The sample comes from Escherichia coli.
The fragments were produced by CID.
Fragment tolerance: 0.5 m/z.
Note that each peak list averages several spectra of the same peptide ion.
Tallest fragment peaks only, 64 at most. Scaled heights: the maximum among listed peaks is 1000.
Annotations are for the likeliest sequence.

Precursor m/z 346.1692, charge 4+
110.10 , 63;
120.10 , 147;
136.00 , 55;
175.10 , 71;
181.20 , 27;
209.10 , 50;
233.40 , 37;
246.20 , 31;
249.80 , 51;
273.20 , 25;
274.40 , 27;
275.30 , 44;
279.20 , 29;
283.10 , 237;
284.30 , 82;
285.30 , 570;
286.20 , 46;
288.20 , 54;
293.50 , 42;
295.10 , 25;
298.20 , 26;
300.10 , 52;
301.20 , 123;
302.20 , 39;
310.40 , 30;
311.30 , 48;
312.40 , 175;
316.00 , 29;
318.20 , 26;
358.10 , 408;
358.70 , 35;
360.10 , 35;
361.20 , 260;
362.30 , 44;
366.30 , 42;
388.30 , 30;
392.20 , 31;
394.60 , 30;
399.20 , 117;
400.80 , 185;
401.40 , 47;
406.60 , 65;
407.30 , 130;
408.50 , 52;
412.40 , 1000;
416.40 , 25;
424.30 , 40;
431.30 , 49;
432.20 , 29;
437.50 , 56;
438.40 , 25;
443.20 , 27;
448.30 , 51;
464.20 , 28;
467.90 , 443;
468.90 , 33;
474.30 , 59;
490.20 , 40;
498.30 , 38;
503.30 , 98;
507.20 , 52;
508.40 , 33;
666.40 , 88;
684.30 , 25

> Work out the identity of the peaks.
110.10 [Imm-H]; 120.10 [Imm-F]; 136.00 [Imm-Y]; 175.10 [y1]; 283.10 [a2]; 285.30 [y4(2+)]; 312.40 [y7(3+)]; 358.10 [y8(3+)]; 361.20 [y2]; 362.30 [y2 iso1]; 399.20 [y6(2+)]; 407.30 [b6(2+)]; 412.40 [y9(3+)]; 448.30 [b3]; 467.90 [y7(2+)]; 498.30 [y3]; 666.40 [y5-H2O]; 684.30 [y5]

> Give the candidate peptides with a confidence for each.
FYHHLDAHWR (prob. 0.99)

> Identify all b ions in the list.
b3 and b6.

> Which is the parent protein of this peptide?
DNA helicase IV (helD, P15038), residues 80 to 89.